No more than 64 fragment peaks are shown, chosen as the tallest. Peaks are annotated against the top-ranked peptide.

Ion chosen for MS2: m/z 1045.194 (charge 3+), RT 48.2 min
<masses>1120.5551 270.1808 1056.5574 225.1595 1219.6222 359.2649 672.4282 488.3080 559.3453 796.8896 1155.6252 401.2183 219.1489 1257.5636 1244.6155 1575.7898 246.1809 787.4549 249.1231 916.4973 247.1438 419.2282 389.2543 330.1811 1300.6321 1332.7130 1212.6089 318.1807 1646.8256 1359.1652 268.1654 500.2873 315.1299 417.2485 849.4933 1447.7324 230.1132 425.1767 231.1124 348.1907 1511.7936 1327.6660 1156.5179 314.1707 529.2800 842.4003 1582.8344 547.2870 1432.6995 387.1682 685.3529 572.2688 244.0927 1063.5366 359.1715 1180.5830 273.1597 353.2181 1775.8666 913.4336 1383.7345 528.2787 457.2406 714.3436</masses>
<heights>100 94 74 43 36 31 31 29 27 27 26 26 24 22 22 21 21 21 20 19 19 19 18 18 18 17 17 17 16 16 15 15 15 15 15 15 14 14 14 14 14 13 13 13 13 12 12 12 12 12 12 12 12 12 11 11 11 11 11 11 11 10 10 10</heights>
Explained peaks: 246.1809 y2 | 359.2649 y3 | 488.3080 y4 | 559.3453 y5 | 672.4282 y6 | 787.4549 y7 | 916.4973 y8 | 1063.5366 y9 | 1120.5551 y10 | 1219.6222 y11 | 1332.7130 y12 | 1447.7324 y13 | 1575.7898 y15 | 1646.8256 y16 | 1775.8666 y17 | 1180.5830 y23++ | 1244.6155 y25++ | 1359.1652 y27++ | 1432.6995 y28++ | 270.1808 b3 | 417.2485 b4 | 1056.5574 y10-CH4SO | 1155.6252 y11-CH4SO | 1383.7345 y13-CH4SO | 1511.7936 y15-CH4SO | 1582.8344 y16-CH4SO | 500.2873 b5-H2O | 1212.6089 b13-H2O | 389.2543 a4 | 219.1489 internal-VF-CO | 230.1132 internal-TQ | 231.1124 internal-FT-H2O | 244.0927 internal-GAD | 247.1438 internal-VF | 249.1231 internal-FT | 314.1707 internal-LAE | 315.1299 internal-NAE | 318.1807 internal-AVF | 330.1811 internal-VFT-H2O | 348.1907 internal-VFT | 419.2282 internal-AVFT
Peptide matches:
* VAVFTQGANAEAAKEAGADLVGM(ox)EDLAELVK [99%]
Modified residues: oxidation on M23 | Theoretical neutral mass: 3132.5649 Da | Explained intensity: 73% | Source protein: Large ribosomal subunit protein uL1 (rplA, B6ENR6) | Species: Aliivibrio salmonicida | Order not shown by the fragments: V1-V3, T5-Q6, G7-A8, N9-K14, G17-A18, V30-K31

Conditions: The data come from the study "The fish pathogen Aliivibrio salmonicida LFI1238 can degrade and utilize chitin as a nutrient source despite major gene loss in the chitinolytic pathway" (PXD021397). The sample is from Aliivibrio salmonicida LFI1238. Experimental condition: strain: LFI1238; medium: minimal medium with 1% beta-chitin as sole carbon source; time: mid-exponential phase. The proteins had been digested by trypsin. Instrument: Q Exactive, HCD.